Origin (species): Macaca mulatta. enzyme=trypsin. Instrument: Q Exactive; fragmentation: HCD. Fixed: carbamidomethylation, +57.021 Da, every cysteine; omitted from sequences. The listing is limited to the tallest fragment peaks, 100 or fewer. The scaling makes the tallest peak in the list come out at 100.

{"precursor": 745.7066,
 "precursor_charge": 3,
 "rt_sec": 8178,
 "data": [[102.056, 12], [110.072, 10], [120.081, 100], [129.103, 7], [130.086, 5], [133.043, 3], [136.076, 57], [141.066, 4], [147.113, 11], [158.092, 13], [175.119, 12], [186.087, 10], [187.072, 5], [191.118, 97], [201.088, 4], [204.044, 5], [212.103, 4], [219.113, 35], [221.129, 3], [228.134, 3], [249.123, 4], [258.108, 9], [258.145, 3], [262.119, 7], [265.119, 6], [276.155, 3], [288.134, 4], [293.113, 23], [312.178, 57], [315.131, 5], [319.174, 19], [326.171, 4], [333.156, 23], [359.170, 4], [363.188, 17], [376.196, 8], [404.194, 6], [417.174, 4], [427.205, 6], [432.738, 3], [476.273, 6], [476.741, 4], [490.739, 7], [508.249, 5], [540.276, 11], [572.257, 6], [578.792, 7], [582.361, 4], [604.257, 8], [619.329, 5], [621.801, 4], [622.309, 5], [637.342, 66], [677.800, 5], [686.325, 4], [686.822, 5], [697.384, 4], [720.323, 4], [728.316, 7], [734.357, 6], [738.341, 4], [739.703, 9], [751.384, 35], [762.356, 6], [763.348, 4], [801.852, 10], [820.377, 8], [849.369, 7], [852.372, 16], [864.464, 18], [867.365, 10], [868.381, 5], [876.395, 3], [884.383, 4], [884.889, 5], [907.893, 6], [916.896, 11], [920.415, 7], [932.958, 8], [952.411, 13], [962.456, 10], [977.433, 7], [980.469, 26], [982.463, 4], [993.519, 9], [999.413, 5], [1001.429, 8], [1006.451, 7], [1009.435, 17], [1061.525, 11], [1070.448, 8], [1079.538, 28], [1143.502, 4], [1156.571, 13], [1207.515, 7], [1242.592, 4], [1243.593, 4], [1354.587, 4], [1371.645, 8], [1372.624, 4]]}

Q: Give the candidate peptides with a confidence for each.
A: EGAIHTEELVYELNPLDHR
Confidence in the match: very strong

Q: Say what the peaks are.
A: a1 = 102.056 | Imm-H = 110.072 | Imm-Y = 136.076 | y1-17 = 158.092 | y1 = 175.119 | b2 = 187.072 | NP internal = 212.103 | LN internal = 228.134 | b3 = 258.108 | YE-28 internal = 265.119 | YE internal = 293.113 | y2 = 312.178 | y5^2 = 319.174 | PLD internal = 326.171 | y6^2 = 376.196 | y3 = 427.205 | y7^2 = 432.738 | b9^2 = 490.739 | b5 = 508.249 | b10^2 = 540.276 | y9^2 = 578.792 | y5-18 = 619.329 | b11^2 = 621.801 | y5 = 637.342 | b12^2 = 686.325 | b12^2 iso1 = 686.822 | y6-17 = 734.357 | b7 = 738.341 | prec-18^3 = 739.703 | y6 = 751.384 | b8-18 = 849.369 | y7 = 864.464 | y15^2 = 932.958 | b9 = 980.469 | y8 = 993.519 | b10-18 = 1061.525 | b10 = 1079.538 | y9 = 1156.571 | b11 = 1242.592 | b11 iso1 = 1243.593 | b12 = 1371.645
Likely interfering peptide: AFNAETFTFHADM[+15.9949]CTLSEK, 3+, precursor 745.99. Ions: y1 = 147.113 | b2 = 219.113 | y2 = 276.155 | b3 = 333.156 | y3 = 363.188 | b4 = 404.194 | y4 = 476.273 | y7 = 884.383 | y8 = 999.413 | y9 = 1070.448 | y10 = 1207.515